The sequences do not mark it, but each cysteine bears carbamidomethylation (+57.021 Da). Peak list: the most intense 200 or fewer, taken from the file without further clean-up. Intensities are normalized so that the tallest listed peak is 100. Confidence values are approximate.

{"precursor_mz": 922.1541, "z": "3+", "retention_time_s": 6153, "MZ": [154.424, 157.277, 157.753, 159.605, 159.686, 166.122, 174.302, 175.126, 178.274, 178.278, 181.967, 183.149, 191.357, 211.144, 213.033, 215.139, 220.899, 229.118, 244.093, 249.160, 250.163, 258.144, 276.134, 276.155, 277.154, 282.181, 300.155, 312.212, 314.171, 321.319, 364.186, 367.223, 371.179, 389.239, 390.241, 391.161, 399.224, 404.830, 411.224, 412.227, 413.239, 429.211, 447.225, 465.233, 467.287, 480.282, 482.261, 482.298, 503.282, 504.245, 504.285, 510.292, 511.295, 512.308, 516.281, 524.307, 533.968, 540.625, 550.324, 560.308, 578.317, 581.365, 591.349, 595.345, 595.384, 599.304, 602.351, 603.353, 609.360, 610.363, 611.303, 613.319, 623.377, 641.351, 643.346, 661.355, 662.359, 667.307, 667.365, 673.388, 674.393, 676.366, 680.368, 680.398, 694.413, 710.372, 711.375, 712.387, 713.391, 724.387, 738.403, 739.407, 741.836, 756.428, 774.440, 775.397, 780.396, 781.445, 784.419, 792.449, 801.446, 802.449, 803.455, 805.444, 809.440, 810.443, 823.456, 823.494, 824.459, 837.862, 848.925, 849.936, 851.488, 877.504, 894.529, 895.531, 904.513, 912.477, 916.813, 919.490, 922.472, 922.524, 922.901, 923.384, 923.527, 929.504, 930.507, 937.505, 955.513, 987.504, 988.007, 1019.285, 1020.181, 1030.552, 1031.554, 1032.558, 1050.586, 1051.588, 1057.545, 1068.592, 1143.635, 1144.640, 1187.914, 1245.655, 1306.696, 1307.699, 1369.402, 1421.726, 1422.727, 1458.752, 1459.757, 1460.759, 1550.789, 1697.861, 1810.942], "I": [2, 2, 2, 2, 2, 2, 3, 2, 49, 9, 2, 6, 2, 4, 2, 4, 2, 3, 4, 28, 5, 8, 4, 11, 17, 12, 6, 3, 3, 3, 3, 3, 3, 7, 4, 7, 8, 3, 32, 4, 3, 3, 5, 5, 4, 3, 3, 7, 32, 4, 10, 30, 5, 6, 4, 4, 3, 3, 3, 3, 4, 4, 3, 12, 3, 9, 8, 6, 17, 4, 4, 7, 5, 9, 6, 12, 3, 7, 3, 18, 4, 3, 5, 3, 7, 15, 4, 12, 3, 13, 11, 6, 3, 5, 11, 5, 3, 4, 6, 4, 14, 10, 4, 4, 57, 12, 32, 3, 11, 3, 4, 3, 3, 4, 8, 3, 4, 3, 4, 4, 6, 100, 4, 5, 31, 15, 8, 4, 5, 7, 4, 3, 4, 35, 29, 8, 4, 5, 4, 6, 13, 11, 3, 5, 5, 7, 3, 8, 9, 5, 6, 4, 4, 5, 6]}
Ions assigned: y2 276.155 | y3 389.239 | y4 503.282 | y5 602.351 | y6 673.388 | y7 801.446 | y8 929.504 | y9 1030.552 | y10 1143.635 | y11 1306.696 | y12 1421.726 | y13++ 775.397 | y14++ 848.925 | b2 277.154 | b3 364.186 | b4 465.233 | b5 578.317 | b7 792.449 | b8 955.513 | b9 1068.592 | b12 1458.752 | y2-H2O 258.144 | y7-NH3 784.419 | y8-NH3 912.477 | b4-H2O 447.225 | b5-H2O 560.308 | b6-H2O 661.355 | b7-H2O 774.440 | b8-H2O 937.505 | b9-H2O 1050.586 | a2 249.160 | a5 550.324 | internal LYL 390.241 | internal FQD 391.161 | internal TQQA 429.211 | internal LFQD 504.245 | a2 isotope 250.163 | y4 isotope 504.285 | b6-H2O isotope 662.359 | y6 isotope 674.393 | y7 isotope 802.449 | y7 2nd isotope 803.455 | y8 isotope 930.507 | y9 isotope 1031.554 | y9 2nd isotope 1032.558 | b9-H2O isotope 1051.588 | y10 isotope 1144.640 | y11 isotope 1307.699 | y12 isotope 1422.727 | b12 isotope 1459.757 | b12 2nd isotope 1460.759
Leading candidate: YISTLTLYLFQDYLTQQAVNLEK
Reliability: near certain, 99%
Modified residues: none; Elemental formula: C129H198N28O39; Monoisotopic mass: 2763.4371 Da; Matched intensity: 36%; Observed mass: 2763.440 Da; Stretches of unproven order: Y1-I2, T6-L7, E22-K23

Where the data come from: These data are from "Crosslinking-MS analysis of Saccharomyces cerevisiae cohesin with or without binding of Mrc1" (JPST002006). The sample derives from Saccharomyces cerevisiae. Purified proteins crosslinked with sulfo-SDA (UV 365 nm), acetone precipitated, reduced, alkylated, digested with LysC and trypsin, desalted on C18 StageTips, and fractionated by peptide size exclusion chromatography to enrich crosslinks; Orbitrap Fusion Lumos. Recorded for this sample: material: purified proteins (cohesin, Tof1-Csm3, Chl1); treatment: with Mrc1; extract: size exclusion chromatography crosslink enrichment; fraction: SEC fraction 7. The enzyme used for digestion was trypsin. The mass spectrometer was Orbitrap Fusion Lumos.